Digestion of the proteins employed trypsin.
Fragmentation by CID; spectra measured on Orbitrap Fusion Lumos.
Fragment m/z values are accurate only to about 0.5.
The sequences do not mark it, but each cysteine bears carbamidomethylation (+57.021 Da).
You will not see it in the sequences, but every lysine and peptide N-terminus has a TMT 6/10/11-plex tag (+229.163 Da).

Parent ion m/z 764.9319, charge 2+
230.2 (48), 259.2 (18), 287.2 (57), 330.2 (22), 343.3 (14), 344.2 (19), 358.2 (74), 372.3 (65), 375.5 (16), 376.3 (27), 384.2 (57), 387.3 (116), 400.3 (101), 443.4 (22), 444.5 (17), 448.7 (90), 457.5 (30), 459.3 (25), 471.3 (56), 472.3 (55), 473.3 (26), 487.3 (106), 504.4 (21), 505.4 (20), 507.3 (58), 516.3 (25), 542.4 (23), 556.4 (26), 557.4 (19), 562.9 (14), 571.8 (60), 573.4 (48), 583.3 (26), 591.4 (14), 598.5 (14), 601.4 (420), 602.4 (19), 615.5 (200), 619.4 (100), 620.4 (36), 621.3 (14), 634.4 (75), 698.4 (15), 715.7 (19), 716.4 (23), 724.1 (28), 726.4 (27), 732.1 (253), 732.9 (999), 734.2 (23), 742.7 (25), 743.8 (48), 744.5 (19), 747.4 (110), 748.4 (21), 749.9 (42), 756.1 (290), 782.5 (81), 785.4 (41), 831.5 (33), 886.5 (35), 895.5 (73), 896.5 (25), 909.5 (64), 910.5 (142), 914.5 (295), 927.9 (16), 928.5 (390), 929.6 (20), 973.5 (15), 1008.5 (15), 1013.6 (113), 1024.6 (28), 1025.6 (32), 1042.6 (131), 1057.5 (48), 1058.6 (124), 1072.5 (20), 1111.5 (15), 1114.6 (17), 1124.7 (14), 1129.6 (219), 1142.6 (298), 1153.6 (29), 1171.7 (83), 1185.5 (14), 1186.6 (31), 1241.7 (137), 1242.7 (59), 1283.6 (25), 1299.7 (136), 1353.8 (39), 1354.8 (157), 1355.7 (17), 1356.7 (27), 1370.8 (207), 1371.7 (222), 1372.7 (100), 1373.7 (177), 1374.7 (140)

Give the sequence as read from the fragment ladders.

Precursor m/z 764.9319, charge 2+, neutral mass 1527.849 Da.

Starting from water plus a proton (19.018), the y series reads from the C-terminus:
y(n) 387.3: +368.3 = an unresolved gap
y(n) 516.3: +129.0 = E
y(n) 615.5: +99.2 = V
y(n) 831.5: +216.0 = possibly D + T, or E + S (order not shown)
y(n) 928.5: +97.0 = P
y(n) 1042.6: +114.1 = N
y(n) 1129.6: +87.0 = S
The gap from the last y ion to the whole peptide (MH+) is 399.3, which corresponds to possibly A + V, or G + L/I, after taking off the terminal +229.16 (order not shown)

b series read N-terminus first; origin at a proton (1.007):
b1 287.2: +286.2 = G with the terminal +229.16
b2 400.3: +113.1 = L/I
b3 487.3: +87.0 = S
b4 601.4: +114.1 = N
b5 698.4: +97.0 = P
b6 785.4: +87.0 = S
b7 914.5: +129.1 = E
b8 1013.6: +99.1 = V
b9 1142.6: +129.0 = E
b10 1241.7: +99.1 = V
b11 1354.8: +113.1 = L/I
Interval from the last b ion to the full peptide (MH+ less H2O): 156.0 = R

Sequence matched: GLSNPSEVEVLR (theoretical mass 1527.846 Da). The steps do not tell L from I, so the letters chosen there are not shown by the ladders.

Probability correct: 99%
Peaks accounted for:
* 259.2 = a_1
* 287.2 = b_1
* 372.3 = a_2
* 387.3 = y_3
* 400.3 = b_2
* 459.3 = a_3
* 487.3 = b_3
* 516.3 = y_4
* 573.4 = a_4
* 583.3 = b_4-H2O
* 601.4 = b_4
* 602.4 = b_4+i
* 615.5 = y_5
* 698.4 = b_5
* 726.4 = y_6-H2O
* 756.1 = precursor-H2O(2+)
* 785.4 = b_6
* 831.5 = y_7
* 886.5 = a_7
* 910.5 = y_8-H2O
* 914.5 = b_7
* 928.5 = y_8
* 929.6 = y_8+i
* 1013.6 = b_8
* 1024.6 = y_9-H2O
* 1025.6 = y_9-NH3
* 1042.6 = y_9
* 1129.6 = y_10
* 1142.6 = b_9
* 1241.7 = b_10
* 1354.8 = b_11
* 1355.7 = b_11+i